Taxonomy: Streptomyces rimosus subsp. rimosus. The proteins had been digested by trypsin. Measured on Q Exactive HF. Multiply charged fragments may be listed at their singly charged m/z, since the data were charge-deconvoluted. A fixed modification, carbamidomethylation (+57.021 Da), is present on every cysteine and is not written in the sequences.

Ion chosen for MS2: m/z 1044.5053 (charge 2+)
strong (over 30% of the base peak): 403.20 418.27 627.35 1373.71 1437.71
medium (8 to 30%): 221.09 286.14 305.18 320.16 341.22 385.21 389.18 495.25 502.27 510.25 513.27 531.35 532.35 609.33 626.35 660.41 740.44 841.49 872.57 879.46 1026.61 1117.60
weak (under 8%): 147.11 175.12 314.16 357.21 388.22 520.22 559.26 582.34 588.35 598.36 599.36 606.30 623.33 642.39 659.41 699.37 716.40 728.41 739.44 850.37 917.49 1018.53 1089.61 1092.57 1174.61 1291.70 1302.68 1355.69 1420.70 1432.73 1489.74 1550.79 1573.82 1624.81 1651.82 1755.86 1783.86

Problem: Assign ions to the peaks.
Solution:
m/z 1437.71: y13
m/z 1373.71: y13-CH4SO
m/z 320.16: b3
m/z 385.21: int(GEVV)
m/z 879.46: y8
m/z 286.14: int(GEV)
m/z 221.09: b2
m/z 559.26: int(PTM[+15.9949]NV)
m/z 1550.79: y14
m/z 716.40: y7
m/z 1573.82: y15-CH4SO
m/z 147.11: y1
m/z 1092.57: y10
m/z 699.37: y7-NH3

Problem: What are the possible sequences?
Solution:
  YGVMSIPTM[+15.9949]NVYQGGEVVK | probable, 90%

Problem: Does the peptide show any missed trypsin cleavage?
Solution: No.

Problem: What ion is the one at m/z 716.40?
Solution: The ion at m/z 716.40 is y7, corresponding to the last 7 residues (QGGEVVK), charge 1+.

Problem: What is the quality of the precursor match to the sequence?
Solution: Since the calculated m/z is 1044.5107, the error works out to -5.1 ppm.

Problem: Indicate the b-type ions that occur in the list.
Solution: b2 and b3.